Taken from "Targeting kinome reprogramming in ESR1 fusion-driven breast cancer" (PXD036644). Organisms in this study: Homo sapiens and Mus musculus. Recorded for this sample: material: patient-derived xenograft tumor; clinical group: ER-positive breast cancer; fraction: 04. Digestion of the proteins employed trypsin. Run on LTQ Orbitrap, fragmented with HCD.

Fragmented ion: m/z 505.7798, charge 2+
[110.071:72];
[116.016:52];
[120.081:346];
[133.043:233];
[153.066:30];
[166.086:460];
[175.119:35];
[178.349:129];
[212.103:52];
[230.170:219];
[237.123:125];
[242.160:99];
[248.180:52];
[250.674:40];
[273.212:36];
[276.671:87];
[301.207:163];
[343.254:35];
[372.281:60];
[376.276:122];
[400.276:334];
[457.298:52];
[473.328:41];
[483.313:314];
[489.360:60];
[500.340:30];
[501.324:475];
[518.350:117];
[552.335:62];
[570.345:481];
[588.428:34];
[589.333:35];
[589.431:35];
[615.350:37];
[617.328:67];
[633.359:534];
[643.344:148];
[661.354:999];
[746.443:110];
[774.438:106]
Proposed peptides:
  [TMT6plex]-AVTC[Carbamidomethyl]IAF (0.99)
Molecular formula: C43[13C]4H76N9[15N]O12S
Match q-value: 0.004
Cleavage: one end was not made by the enzyme
Residues whose order the peaks leave open: none
Labelled peaks:
[110.071:72] (unassigned);
[116.016:52] (unassigned);
[120.081:346] (imm(F));
[133.043:233] (imm(C(cam)));
[153.066:30] (unassigned);
[166.086:460] (y1);
[175.119:35] (unassigned);
[178.349:129] (unassigned);
[212.103:52] (unassigned);
[230.170:219] (tag ion);
[237.123:125] (y2);
[242.160:99] (unassigned);
[248.180:52] (unassigned);
[250.674:40] (unassigned);
[273.212:36] (a1);
[276.671:87] (unassigned);
[301.207:163] (b1);
[343.254:35] (unassigned);
[372.281:60] (a2);
[376.276:122] (unassigned);
[400.276:334] (b2);
[457.298:52] (unassigned);
[473.328:41] (a3);
[483.313:314] (b3-H2O);
[489.360:60] (unassigned);
[500.340:30] (unassigned);
[501.324:475] (b3);
[518.350:117] (unassigned);
[552.335:62] (unassigned);
[570.345:481] (unassigned);
[588.428:34] (unassigned);
[589.333:35] (unassigned);
[589.431:35] (unassigned);
[615.350:37] (unassigned);
[617.328:67] (unassigned);
[633.359:534] (a4);
[643.344:148] (b4-H2O);
[661.354:999] (b4);
[746.443:110] (a5);
[774.438:106] (b5)